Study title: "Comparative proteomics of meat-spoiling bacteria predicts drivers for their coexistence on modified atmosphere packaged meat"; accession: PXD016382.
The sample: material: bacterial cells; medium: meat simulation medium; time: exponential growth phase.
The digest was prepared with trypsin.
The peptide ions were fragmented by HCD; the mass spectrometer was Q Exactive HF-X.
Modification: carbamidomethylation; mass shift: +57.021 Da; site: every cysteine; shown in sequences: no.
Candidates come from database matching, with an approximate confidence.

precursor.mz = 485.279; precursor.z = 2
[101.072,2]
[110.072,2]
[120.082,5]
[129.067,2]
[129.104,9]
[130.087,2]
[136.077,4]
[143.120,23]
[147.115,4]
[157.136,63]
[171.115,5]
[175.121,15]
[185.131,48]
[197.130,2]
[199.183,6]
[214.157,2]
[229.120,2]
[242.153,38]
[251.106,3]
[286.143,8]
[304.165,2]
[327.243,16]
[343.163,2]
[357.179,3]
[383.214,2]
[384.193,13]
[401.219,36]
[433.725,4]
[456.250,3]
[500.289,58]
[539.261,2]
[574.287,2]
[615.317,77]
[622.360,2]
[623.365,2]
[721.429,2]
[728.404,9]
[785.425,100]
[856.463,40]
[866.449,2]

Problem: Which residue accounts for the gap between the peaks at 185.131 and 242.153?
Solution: The gap is 57.022, which matches glycine (G), residue mass 57.021.

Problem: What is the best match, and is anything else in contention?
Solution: LAGIDVPER [firm, 99%]

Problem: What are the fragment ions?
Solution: y1 at 175.121, y2 at 304.165, y3 at 401.219, y4 at 500.289, y5 at 615.317, y6 at 728.404, y7 at 785.425, y8 at 856.463, b2 at 185.131, b3 at 242.153, y3-NH3 at 384.193, a2 at 157.136, a3 at 214.157, internal-AG-CO at 101.072, internal-AG at 129.067, internal-GI-CO at 143.120, internal-GI at 171.115, internal-VP at 197.130, internal-ID at 229.120, internal-GID at 286.143, internal-AGID at 357.179

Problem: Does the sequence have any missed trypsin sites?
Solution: Zero.

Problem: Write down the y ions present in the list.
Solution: y1, y2, y3, y4, y5, y6, y7 and y8.

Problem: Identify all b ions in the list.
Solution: b2 and b3.